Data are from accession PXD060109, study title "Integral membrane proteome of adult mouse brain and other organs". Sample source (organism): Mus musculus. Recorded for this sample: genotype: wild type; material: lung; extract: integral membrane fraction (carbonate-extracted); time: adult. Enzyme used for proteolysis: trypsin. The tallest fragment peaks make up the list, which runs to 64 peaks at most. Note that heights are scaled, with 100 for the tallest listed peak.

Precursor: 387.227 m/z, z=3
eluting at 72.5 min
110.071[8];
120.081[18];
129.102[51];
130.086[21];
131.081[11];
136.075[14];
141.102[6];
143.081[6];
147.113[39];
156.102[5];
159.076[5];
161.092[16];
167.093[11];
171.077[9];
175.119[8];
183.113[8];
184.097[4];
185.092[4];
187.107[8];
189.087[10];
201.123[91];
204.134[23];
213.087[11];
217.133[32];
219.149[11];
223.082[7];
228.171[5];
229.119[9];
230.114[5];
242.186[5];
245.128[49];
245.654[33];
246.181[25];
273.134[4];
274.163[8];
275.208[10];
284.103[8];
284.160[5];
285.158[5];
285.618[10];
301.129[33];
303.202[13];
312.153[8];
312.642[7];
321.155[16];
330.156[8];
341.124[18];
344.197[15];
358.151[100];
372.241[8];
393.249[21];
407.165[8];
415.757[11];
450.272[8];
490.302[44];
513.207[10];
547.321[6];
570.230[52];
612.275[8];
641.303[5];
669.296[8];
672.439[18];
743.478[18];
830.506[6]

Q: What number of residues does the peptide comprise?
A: Its length is 11 residues.

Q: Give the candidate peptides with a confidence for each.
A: DLTSAGNLLKK
Assignment confidence: 99%

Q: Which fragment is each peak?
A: 201.12 is a2; 129.10 is y1-H2O; 147.11 is y1; 130.09 is y1-NH3; 743.48 is y7; 672.44 is y6; 415.76 is y8^2; 275.21 is y2; 229.12 is b2; 312.15 is b3-H2O; 372.24 is y7^2; 830.51 is y8; 285.16 is int GNL

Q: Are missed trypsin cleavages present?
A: 1 in total, after K10.

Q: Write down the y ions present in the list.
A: y1, y2, y6, y7 and y8.